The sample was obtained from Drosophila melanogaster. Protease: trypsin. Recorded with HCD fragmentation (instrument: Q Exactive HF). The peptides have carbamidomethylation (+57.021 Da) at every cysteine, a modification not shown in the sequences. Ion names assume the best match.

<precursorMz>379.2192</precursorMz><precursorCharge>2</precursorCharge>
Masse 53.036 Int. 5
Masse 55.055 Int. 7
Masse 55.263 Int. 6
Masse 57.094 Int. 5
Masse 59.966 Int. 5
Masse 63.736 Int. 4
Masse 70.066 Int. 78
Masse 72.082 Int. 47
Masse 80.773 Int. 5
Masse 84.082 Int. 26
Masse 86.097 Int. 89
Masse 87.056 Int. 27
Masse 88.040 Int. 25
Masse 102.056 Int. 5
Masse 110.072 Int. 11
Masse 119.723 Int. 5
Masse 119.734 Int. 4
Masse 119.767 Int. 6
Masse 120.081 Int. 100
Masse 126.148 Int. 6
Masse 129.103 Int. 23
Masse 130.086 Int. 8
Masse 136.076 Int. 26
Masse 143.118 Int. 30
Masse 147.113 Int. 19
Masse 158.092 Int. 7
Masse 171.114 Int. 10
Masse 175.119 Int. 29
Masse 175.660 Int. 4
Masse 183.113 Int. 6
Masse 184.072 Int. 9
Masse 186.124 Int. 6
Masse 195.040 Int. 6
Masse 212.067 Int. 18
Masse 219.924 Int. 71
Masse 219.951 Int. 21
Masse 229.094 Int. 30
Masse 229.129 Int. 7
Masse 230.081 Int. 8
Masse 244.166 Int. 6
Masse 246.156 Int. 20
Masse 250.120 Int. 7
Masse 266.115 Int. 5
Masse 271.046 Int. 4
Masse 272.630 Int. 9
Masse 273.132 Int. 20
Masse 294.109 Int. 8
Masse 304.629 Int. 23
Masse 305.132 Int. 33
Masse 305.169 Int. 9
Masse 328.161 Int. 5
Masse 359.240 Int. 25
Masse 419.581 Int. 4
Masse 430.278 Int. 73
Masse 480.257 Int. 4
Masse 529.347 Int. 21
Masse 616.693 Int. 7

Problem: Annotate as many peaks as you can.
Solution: 72.082 = imm V, 86.097 = imm L/I, 87.056 = a1, 158.092 = y1-NH3, 175.119 = y1, 212.067 = b2-NH3, 229.094 = b2, 229.129 = y2-NH3, 246.156 = y2, 328.161 = b3, 359.240 = y3, 430.278 = y4, 529.347 = y5

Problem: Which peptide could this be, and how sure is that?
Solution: NNVALAR
Probability correct: 99%